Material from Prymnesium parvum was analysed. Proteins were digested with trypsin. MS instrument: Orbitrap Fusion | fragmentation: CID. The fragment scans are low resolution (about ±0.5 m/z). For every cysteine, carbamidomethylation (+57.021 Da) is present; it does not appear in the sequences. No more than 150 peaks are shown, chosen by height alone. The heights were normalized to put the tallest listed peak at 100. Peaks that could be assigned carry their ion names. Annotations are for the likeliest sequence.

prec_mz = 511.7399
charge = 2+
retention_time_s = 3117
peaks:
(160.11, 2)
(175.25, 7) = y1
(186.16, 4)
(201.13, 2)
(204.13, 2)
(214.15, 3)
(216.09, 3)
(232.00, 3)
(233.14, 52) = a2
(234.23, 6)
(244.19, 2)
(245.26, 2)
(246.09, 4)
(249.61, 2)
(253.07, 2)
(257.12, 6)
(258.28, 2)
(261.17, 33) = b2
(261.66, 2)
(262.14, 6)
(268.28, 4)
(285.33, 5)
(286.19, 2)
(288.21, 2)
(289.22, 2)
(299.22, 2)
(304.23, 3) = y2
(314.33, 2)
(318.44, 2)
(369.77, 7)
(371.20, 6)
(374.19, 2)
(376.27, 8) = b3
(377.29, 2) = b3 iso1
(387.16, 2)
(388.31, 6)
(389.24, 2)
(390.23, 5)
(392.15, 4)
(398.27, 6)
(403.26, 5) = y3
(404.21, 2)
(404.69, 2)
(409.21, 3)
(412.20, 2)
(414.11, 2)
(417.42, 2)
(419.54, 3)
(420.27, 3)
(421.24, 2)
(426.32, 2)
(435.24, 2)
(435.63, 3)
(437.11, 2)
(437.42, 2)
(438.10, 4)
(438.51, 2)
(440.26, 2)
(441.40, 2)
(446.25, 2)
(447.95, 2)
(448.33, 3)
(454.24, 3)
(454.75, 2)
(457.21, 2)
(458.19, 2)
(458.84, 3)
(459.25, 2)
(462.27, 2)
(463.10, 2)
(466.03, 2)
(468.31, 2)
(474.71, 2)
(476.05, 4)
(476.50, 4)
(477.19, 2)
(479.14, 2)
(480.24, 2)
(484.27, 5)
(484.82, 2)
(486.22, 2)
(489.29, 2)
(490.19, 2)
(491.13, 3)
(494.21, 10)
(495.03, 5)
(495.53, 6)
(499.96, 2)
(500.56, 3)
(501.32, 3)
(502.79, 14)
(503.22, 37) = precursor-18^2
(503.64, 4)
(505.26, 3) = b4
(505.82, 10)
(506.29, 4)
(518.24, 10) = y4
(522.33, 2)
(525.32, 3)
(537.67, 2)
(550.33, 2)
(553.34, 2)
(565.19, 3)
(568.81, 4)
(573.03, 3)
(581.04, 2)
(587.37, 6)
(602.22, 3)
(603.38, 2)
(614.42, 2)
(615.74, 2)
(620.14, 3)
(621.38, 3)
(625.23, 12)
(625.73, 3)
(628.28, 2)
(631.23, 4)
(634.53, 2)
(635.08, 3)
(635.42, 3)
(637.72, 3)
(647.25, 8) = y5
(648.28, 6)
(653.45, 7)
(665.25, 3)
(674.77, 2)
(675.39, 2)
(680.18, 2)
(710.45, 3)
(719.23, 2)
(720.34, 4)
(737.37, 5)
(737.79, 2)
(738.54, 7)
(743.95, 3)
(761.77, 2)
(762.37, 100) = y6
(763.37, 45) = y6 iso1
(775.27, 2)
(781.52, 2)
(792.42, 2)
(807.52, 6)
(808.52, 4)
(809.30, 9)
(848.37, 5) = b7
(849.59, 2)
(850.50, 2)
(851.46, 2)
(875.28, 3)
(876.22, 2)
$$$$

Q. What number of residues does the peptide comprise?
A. The peptide has 8 residues.

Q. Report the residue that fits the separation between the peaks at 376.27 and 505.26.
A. The observed gap, 128.99, agrees with the residue mass of glutamate (E), 129.04.

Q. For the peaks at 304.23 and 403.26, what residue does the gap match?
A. A gap of 99.03 fits valine (V), residue mass 99.07.

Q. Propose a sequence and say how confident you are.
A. FLDEDVER, probability 99%

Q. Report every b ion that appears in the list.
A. b2, b3, b4 and b7.

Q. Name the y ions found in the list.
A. y1, y2, y3, y4, y5 and y6.

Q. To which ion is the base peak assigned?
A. It is y6 at m/z 762.37: the last 6 residues (DEDVER), charge 1+.